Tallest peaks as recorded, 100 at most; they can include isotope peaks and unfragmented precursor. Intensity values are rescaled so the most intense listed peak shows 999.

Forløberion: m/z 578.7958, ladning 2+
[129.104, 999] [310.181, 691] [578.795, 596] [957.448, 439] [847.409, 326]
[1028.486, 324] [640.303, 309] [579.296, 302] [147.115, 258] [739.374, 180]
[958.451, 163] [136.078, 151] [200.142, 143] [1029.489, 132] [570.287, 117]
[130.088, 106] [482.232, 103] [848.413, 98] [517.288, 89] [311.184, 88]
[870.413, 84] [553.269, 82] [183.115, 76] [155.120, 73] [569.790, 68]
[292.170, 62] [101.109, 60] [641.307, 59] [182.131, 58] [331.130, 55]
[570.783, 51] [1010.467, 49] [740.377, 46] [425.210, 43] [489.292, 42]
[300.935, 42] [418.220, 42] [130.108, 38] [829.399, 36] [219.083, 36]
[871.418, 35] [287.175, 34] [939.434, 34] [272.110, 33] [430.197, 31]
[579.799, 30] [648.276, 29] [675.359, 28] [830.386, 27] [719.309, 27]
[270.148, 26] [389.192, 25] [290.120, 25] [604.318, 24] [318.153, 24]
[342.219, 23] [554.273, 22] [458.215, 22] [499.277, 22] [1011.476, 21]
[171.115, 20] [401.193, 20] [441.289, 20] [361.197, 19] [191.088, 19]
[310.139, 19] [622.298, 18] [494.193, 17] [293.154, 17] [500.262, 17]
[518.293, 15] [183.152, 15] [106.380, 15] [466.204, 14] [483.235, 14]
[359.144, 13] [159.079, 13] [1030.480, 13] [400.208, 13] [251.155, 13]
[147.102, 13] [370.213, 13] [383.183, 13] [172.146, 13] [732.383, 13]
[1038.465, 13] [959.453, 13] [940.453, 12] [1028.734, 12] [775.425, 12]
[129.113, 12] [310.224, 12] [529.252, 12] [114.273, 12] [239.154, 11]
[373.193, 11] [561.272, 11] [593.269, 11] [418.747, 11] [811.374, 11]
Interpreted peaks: 147.115 is y_1, 310.181 is y_2, 425.210 is y_3, 482.232 is y_4, 553.269 is y_5, 640.303 is y_6, 739.374 is y_7, 870.413 is y_8, 957.448 is y_9, 1028.486 is y_10, 200.142 is b_2, 287.175 is b_3, 418.220 is b_4, 517.288 is b_5, 604.318 is b_6, 675.359 is b_7, 732.383 is b_8, 847.409 is b_9, 1010.467 is b_10, 129.104 is y_1-H2O, 130.088 is y_1-NH3, 292.170 is y_2-H2O, 293.154 is y_2-NH3, 622.298 is y_6-H2O, 939.434 is y_9-H2O, 182.131 is b_2-H2O, 183.115 is b_2-NH3, 270.148 is b_3-NH3, 400.208 is b_4-H2O, 401.193 is b_4-NH3, 499.277 is b_5-H2O, 500.262 is b_5-NH3, 829.399 is b_9-H2O, 830.386 is b_9-NH3, 101.109 is a_1, 172.146 is a_2, 489.292 is a_5, 569.790 is parent-H2O^2, 570.287 is parent-NH3^2, 578.795 is parent^2, 159.079 is AS internal, 191.088 is SM-CO internal, 219.083 is SM internal, 272.110 is ASM-H2O internal, 290.120 is ASM internal, 318.153 is SMV internal, 331.130 is SAGD internal, 389.192 is ASMV internal, 136.078 is immonium Y, 130.108 is y_1-H2O isotope, 311.184 is y_2 isotope, 483.235 is y_4 isotope, 518.293 is b_5 isotope, 554.273 is y_5 isotope, 579.296 is parent^2 isotope, 579.799 is parent^2 2nd isotope, 641.307 is y_6 isotope, 740.377 is y_7 isotope, 848.413 is b_9 isotope, 871.418 is y_8 isotope, 958.451 is y_9 isotope, 959.453 is y_9 2nd isotope, 1011.476 is b_10 isotope, 1029.489 is y_10 isotope
Best match: KASMVSAGDYK
How sure: firm
Mods: none
Bonds covered: 10 of 10
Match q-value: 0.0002
Measured neutral mass: 1155.577 Da
Residues whose order the peaks leave open: none

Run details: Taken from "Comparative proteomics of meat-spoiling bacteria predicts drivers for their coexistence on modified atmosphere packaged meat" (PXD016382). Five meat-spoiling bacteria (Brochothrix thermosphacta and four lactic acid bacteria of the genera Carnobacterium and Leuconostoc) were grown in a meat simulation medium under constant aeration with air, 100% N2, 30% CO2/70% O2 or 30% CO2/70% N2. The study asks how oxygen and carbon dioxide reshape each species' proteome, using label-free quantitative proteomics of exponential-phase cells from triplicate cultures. Sample details: material: bacterial cells; medium: meat simulation medium; time: exponential growth phase. For digestion, trypsin was used. Instrument: Q Exactive HF-X, HCD.